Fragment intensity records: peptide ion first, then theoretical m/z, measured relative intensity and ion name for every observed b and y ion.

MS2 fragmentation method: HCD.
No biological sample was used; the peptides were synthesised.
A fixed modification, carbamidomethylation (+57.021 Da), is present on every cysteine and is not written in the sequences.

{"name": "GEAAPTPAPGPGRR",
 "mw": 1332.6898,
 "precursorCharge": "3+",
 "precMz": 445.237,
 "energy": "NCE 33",
 "mass": [175.1190,187.0713,243.1508,258.1085,271.6615,320.1879,329.1456,331.2201,355.7065,388.2415,404.2328,454.7567,485.2943,503.2831,538.8016,542.3157,574.3202,639.3685,710.4056,807.4584,908.5061,1005.5588],
 "height": [10.6,59.9,0.7,53.0,0.3,29.2,4.7,0.4,4.8,0.4,94.1,20.0,2.0,100.0,24.3,2.5,45.0,17.2,2.8,12.5,1.6,0.6],
 "label": ["y1","b2","y4++","b3","y5++","y6++","b4","y2","y7++","y3","y8++","y9++","y4","y10++","y11++","y5","y12++","y6","y7","y8","y9","y10"]}

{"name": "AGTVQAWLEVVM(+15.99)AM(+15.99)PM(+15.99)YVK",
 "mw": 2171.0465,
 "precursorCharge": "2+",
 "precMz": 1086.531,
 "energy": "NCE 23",
 "mass": [147.1128,528.2776,653.3327,673.3137,714.3569,800.3681,871.4052,922.4432,956.4836,1018.4406,1055.5520,1117.5090,1154.6205,1345.6200,1519.7284,1644.7834],
 "height": [8.8,47.1,100.0,22.5,36.8,37.5,50.4,13.8,38.7,48.3,47.2,48.2,13.1,18.7,20.2,14.0],
 "label": ["y1","b6","y5","y11++","b7","y6","y7","y15++","b9","y8","b10","y9","b11","y11","b14","y13"]}

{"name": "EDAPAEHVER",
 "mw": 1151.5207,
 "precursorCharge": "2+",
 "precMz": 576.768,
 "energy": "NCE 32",
 "mass": [175.1190,245.0768,304.1616,316.1139,335.1694,370.6879,403.2299,413.1667,419.2143,454.7329,484.2038,512.2463,540.2889,613.2464,669.3315,740.3686,750.3053,837.4213,849.3737,908.4584,978.4163,1023.4854],
 "height": [7.3,20.7,5.8,4.1,2.1,4.7,8.4,0.6,100.0,34.2,0.4,3.0,22.8,0.2,17.1,21.2,1.5,50.6,0.7,7.6,0.6,2.1],
 "label": ["y1","b2","y2","b3","y5++","y6++","y3","b4","y7++","y8++","b5","y9++","y4","b6","y5","y6","b7","y7","b8","y8","b9","y9"]}

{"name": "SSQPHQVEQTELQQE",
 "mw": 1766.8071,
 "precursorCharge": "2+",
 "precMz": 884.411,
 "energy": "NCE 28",
 "mass": [148.0604,175.0713,276.1190,303.1299,404.1776,511.2385,517.2617,537.2416,561.7623,626.2836,646.3043,665.3002,682.8257,733.3495,746.8550,747.3519,764.3686,797.3788,810.8843,875.4105,893.4112,1004.4531,1021.4697,1122.5175,1251.5601,1364.6440,1465.6918,1492.7026],
 "height": [18.1,1.7,100.0,4.4,41.6,6.2,16.4,9.1,12.2,52.6,6.4,34.5,31.3,8.4,34.5,25.3,43.9,3.4,37.4,17.5,37.8,4.7,50.2,29.1,82.4,93.5,9.6,64.5],
 "label": ["y1","b2","y2","b3","y3","b9++","y4","b5","b10++","b11++","y5","b6","b12++","y12++","b13++","y6","b7","y13++","b14++","y7","b8","y8","b9","b10","b11","b12","y12","b13"]}

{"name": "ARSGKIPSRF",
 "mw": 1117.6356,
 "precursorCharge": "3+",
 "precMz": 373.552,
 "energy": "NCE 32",
 "mass": [166.0863,228.1455,250.6506,253.6397,307.1927,315.1775,322.1874,372.1990,409.2194,500.2939,506.2722,613.3780,619.3562],
 "height": [3.9,5.0,4.2,25.3,17.6,1.5,1.8,11.4,20.9,76.6,100.0,4.0,2.7],
 "label": ["y1","b2","b5++","y4++","b6++","b3","y2","b4","y3","b5","y4","b6","y5"]}

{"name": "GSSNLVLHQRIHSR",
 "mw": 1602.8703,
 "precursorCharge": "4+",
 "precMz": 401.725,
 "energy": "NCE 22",
 "mass": [145.0608,175.1190,311.8424,334.7012,349.5370,382.5599,398.7305,420.2545,458.2689,459.2198,467.2599,477.2601,487.2795,512.2939,516.2902,523.8019,573.3362,629.8782,686.8997],
 "height": [12.1,0.7,2.7,0.7,5.0,9.2,5.6,15.8,22.4,0.4,15.4,0.3,100.0,0.9,4.1,29.8,27.9,15.6,1.3],
 "label": ["b2","y1","y7+++","y5++","y8+++","y9+++","y6++","y10+++","y11+++","b5","y7++","b13+++","y12+++","y4","y13+++","y8++","y9++","y10++","y11++"]}

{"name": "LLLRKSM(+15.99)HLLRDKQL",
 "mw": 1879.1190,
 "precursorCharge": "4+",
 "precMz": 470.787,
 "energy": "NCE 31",
 "mass": [132.1019,227.1754,260.1605,388.2554,429.7651,443.2794,498.2946,498.2975,503.2824,511.8089,514.2962,540.9958,551.9909,554.8366,583.6821,589.6855,624.4556,659.3835,746.9427,770.9407,772.4676,810.9902,885.5516],
 "height": [16.8,9.9,4.8,2.7,1.8,7.8,13.8,13.8,8.9,6.9,11.2,25.5,68.9,4.8,27.6,100.0,3.1,5.1,2.5,3.5,7.9,4.7,2.6],
 "label": ["y1","b2","y2","y3","b7++","y7++","b8++","b12+++","y4","y8++","y12+++","b13+++","y13+++","b9++","b14+++","y14+++","b5","y5","b12++","y12++","y6","b13++","y7"]}

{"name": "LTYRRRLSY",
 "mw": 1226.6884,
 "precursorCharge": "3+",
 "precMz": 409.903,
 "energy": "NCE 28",
 "mass": [182.0812,215.1390,269.1132,347.7034,423.7565,425.7539,480.2985,507.2856,523.8145,534.3035,538.2984,557.8094],
 "height": [20.4,11.6,13.1,8.1,14.7,8.9,4.0,24.5,14.8,5.1,5.6,100.0],
 "label": ["y1","b2","y2","y5++","b6++","y6++","b7++","y7++","b8++","b4","y4","y8++"]}

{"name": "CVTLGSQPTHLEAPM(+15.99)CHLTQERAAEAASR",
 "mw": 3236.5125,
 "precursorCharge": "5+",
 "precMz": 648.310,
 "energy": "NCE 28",
 "mass": [175.1190,260.1064,361.1540,404.2252,416.2252,474.2381,480.5832,533.2678,533.9267,544.7758,595.2996,604.3049,615.2894,618.2916,638.9685,651.8417,662.3217,675.3420,681.9827,717.3325,719.6774,746.3502,746.3666,765.3636,799.0462,800.3865,831.3972,843.4029,902.4246,903.0940,922.1012,922.4305,957.9491,959.7958,1022.4704,1026.5012,1079.0125],
 "height": [9.0,61.1,40.5,5.7,3.6,3.2,5.4,2.8,4.7,2.4,23.3,3.4,45.8,7.3,20.2,30.6,5.6,6.8,4.5,3.6,7.4,29.5,29.5,26.1,4.3,20.5,55.3,4.9,4.4,6.2,56.6,100.0,9.8,4.1,11.8,3.0,5.4],
 "label": ["y1","b2","b3","y4","y8++","b4","y13+++","y5","y14+++","y10++","y11++","y6","y16+++","b6","y17+++","y12++","b12++","y7","y18+++","b19+++","y19+++","b7","b14++","y20+++","y21+++","y14++","y22+++","b8","b24+++","y24+++","y25+++","y16++","y17++","y26+++","y18++","y28+++","y19++"]}